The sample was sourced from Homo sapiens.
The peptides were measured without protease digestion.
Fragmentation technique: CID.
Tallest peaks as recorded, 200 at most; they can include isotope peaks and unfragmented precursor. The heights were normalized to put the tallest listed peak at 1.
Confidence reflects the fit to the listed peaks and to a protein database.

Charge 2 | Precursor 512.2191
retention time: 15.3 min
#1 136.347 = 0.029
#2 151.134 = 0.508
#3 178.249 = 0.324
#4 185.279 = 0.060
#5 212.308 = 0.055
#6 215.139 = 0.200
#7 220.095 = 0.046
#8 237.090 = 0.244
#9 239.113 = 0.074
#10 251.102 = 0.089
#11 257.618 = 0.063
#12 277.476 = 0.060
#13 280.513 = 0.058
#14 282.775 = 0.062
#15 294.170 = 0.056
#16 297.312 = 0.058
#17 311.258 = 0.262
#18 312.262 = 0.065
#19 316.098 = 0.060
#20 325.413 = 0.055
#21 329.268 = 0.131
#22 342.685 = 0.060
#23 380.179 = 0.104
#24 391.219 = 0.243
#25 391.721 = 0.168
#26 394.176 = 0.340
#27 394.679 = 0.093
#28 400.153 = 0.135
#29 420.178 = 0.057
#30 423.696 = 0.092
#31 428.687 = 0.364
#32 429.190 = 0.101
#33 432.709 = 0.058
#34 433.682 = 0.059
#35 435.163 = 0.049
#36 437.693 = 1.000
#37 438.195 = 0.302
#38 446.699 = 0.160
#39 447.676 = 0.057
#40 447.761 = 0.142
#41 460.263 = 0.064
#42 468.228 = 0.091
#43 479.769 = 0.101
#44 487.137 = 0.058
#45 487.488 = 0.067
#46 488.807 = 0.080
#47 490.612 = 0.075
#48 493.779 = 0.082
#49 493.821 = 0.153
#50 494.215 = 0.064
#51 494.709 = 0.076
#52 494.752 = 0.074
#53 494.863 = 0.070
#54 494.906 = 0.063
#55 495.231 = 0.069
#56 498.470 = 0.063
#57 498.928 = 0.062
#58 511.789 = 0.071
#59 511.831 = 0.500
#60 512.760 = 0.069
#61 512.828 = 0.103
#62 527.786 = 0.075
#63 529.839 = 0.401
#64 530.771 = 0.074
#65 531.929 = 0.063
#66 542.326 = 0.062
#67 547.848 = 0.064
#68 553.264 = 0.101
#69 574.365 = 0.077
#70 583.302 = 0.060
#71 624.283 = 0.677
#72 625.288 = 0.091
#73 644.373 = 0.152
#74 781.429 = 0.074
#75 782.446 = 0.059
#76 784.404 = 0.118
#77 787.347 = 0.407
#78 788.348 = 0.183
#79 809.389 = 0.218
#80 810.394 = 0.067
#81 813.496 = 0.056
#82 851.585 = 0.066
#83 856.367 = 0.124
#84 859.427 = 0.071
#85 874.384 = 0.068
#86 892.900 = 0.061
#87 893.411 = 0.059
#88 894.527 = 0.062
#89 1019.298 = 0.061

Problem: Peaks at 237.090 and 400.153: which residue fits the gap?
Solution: A gap of 163.063 fits tyrosine (Y), residue mass 163.063.

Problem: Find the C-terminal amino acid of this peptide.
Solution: Methionine [M].

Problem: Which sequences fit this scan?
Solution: HRGSADYSM
Conf.: 95%

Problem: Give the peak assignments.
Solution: 237.090 = y2, 400.153 = y3, 294.170 = b2, 624.283 = b6, 787.347 = b7, 394.176 = b7++, 874.384 = b8, 437.693 = b8++, 856.367 = b8-H2O, 428.687 = b8-H2O++, 394.679 = b7++ isotope, 429.190 = b8-H2O++ isotope, 438.195 = b8++ isotope, 625.288 = b6 isotope, 788.348 = b7 isotope